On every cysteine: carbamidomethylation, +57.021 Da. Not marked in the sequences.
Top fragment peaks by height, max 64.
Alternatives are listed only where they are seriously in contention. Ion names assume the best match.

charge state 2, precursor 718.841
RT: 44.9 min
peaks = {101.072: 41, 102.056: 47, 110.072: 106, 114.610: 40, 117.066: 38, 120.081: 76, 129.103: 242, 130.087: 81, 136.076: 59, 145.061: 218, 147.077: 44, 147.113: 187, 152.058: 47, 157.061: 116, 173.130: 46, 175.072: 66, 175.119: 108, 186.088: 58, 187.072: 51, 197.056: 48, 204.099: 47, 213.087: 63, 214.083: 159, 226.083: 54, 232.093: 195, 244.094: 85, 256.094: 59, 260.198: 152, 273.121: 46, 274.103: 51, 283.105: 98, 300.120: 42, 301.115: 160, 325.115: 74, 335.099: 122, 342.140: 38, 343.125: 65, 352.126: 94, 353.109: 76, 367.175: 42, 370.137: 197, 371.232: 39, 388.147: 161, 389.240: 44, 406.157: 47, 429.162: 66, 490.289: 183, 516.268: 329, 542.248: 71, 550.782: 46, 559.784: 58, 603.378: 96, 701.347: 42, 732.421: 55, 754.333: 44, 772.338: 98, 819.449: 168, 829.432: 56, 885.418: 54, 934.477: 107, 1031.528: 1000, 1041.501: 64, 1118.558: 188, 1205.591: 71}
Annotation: imm(E) = 102.06 | a2 = 117.07 | y1-H2O = 129.10 | y1-NH3 = 130.09 | b2 = 145.06 | int. SS-CO = 147.08 | y1 = 147.11 | int. SS-H2O = 157.06 | int. SS = 175.07 | a3 = 204.10 | int. PD = 213.09 | b3-H2O = 214.08 | b3 = 232.09 | y2 = 260.20 | int. SPD = 300.12 | b4-H2O = 301.12 | y3-H2O = 371.23 | b5-H2O = 388.15 | y3 = 389.24 | b5 = 406.16 | int. PDSE = 429.16 | y4 = 490.29 | y9++ = 516.27 | int. PDSEI = 542.25 | y10-H2O++ = 550.78 | y10++ = 559.78 | y5 = 603.38 | y6 = 732.42 | y7 = 819.45 | y8 = 934.48 | y9 = 1031.53 | y10 = 1118.56 | y11 = 1205.59
Best match: SGSSSPDSEITELK (prob. 0.99)
Mods: none; Calculated mass: 1435.6678 Da; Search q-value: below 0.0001; Protein match: CTP synthase 1 (CTPS1, P17812); Residues: 571-584; Taxon: Homo sapiens; Observed mass: 1435.667 Da; Order not shown by the fragments: S1-G2

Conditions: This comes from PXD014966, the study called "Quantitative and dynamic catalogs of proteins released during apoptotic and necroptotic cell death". This one is from Homo sapiens. The sample: time: 3 h; method: label-free. Proteins were digested with trypsin. Ions fragmented via HCD.